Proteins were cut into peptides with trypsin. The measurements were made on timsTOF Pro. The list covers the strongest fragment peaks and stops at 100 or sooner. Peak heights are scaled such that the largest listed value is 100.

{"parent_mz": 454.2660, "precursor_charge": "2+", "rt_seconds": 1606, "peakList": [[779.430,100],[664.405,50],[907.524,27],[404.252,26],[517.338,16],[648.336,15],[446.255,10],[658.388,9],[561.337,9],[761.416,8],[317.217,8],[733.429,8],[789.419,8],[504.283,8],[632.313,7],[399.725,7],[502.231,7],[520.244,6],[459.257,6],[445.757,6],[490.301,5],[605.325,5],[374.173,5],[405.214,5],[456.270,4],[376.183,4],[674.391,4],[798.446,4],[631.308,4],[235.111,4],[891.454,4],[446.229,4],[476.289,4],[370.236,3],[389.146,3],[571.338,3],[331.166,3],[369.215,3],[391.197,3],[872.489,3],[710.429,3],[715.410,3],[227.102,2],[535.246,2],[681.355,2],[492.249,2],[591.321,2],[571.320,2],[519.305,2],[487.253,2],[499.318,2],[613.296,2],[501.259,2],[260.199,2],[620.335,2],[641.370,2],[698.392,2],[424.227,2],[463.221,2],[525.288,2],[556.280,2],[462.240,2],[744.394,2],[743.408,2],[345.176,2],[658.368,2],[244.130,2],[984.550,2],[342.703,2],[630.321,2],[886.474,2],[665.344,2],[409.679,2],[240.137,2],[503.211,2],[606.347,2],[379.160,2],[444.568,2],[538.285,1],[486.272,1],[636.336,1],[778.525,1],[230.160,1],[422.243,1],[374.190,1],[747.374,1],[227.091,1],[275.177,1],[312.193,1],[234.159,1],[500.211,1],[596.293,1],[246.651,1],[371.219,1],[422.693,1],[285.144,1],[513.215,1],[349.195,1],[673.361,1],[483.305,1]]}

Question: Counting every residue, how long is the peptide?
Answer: It contains 8 residues.

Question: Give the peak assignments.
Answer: y2 +LK = 260.199, y3 +G = 317.217, y4 +S = 404.252, y5 +L = 517.338, y6 +F = 664.405, y7 +D = 779.430, b2 +KD = 244.130, b3 +F = 391.197, b4 +L = 504.283, b5 +S = 591.321, b6 +G = 648.336, b7 +L = 761.416, y5-H2O = 499.318, b2-NH3 = 227.102, b3-NH3 = 374.173, b4-H2O = 486.272, b4-NH3 = 487.253, b6-H2O = 630.321, b6-NH3 = 631.308, b7-H2O = 743.408, b7-NH3 = 744.394, a4 = 476.289, a7 = 733.429, precursor-NH3++ = 445.757, precursor = 907.524, FLSG internal = 405.214, DFLS internal = 463.221

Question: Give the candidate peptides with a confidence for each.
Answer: KDFLSGLK
Assignment confidence: 99%
Also possible: n/a

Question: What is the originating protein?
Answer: Uncharacterized protein (EDS130_LOCUS33766, A0A813PK76, Adineta ricciae), residues 33 to 40.

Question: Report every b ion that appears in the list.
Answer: b2, b3, b4, b5, b6 and b7.